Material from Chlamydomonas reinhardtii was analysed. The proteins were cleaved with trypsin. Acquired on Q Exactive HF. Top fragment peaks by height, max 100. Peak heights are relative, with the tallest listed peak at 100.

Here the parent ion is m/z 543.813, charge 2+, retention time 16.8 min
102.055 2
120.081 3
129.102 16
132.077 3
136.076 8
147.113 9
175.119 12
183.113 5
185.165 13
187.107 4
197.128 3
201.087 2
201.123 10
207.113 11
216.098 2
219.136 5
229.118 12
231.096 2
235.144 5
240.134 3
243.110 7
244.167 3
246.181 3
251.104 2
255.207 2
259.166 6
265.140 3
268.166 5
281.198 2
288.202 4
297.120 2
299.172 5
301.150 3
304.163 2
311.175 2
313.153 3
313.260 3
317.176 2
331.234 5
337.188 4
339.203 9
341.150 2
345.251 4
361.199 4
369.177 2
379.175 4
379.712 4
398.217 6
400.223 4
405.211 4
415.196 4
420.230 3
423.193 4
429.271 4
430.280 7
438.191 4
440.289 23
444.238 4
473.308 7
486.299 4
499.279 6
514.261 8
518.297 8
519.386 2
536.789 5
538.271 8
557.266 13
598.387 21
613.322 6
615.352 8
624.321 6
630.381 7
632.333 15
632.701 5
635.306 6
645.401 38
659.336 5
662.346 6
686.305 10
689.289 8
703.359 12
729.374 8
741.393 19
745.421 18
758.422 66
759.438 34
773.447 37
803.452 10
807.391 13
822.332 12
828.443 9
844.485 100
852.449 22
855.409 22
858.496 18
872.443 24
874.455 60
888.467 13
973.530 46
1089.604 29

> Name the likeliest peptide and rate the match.
1. LDVNTAQVVK | firm

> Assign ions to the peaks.
129.10 is y1-H2O, 147.11 is y1, 201.12 is a2, 229.12 is b2, 246.18 is y2, 345.25 is y3, 473.31 is y4, 759.44 is y7, 858.50 is y8, 973.53 is y9

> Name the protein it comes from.
Homoserine kinase (CHLRE_02g082200v5, A0A2K3E0L4), residues 382 to 391 (not unique: other genes encoding it, 1).

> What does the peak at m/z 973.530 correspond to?
The ion y9 gives the peak at m/z 973.530; it corresponds to the last 9 residues (DVNTAQVVK), charge 1+.

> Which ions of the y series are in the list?
y1, y2, y3, y4, y7, y8 and y9.